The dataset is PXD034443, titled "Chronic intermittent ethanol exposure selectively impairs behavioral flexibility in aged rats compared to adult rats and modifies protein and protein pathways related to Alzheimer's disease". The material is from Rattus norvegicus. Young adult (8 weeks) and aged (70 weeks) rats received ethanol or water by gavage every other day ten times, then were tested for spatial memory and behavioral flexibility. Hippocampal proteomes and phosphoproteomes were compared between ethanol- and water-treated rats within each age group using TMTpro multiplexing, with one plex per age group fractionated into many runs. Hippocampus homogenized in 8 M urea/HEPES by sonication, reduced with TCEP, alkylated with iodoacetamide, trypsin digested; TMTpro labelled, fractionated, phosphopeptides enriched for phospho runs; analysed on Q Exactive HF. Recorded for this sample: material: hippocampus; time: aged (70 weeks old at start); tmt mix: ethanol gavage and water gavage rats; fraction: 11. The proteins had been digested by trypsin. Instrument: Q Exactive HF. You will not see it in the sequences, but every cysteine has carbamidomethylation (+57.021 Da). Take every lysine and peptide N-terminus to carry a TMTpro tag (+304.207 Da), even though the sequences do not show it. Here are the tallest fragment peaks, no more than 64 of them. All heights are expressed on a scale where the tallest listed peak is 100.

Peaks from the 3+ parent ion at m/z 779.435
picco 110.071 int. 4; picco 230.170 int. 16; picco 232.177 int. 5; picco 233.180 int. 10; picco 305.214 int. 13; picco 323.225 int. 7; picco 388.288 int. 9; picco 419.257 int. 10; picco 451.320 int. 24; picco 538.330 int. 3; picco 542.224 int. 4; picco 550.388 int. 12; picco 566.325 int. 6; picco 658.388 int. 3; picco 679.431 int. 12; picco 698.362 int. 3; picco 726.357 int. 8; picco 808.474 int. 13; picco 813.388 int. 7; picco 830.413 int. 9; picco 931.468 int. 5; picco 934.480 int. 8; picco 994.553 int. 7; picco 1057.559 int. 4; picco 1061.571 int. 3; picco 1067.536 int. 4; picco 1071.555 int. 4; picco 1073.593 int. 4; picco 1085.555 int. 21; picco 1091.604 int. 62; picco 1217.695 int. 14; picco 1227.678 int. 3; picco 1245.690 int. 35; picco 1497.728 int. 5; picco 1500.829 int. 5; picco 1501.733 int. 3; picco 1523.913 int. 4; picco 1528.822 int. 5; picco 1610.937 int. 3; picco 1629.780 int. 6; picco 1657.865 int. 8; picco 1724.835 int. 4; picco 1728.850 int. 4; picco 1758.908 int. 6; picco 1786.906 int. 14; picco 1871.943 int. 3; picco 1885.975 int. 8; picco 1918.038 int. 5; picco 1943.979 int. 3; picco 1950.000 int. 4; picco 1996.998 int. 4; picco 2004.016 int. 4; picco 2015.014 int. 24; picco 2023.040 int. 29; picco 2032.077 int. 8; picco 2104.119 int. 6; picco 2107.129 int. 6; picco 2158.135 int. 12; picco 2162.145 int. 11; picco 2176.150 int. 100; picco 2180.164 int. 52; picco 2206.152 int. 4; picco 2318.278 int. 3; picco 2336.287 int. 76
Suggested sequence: NFCSKPWEEVK 0.99
Modified residues: only the fixed ones
Monoisotopic mass: 2335.2816 Da
Intensity explained: 49%
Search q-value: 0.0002
Protein: Ectonucleoside triphosphate diphosphohydrolase 1 (Entpd1, P97687)
Residues: 389-399
Precursor neutral mass: 2335.283 Da
Residues whose order the peaks leave open: none
Ions assigned: 305.214 cleaved tag; 419.257 b1; 451.320 y1; 538.330 a2; 542.224 internal-PWEE; 550.388 y2; 566.325 b2; 679.431 y3; 698.362 a3; 726.357 b3; 808.474 y4; 813.388 b4; 934.480 b10-H2O^2; 994.553 y5; 1073.593 y6-H2O; 1091.604 y6; 1217.695 a5; 1227.678 b5-H2O; 1245.690 b5; 1500.829 a7; 1523.913 y7; 1528.822 b7; 1610.937 y8; 1657.865 b8; 1758.908 a9; 1786.906 b9; 1885.975 b10; 1918.038 y10; 2336.287 precursor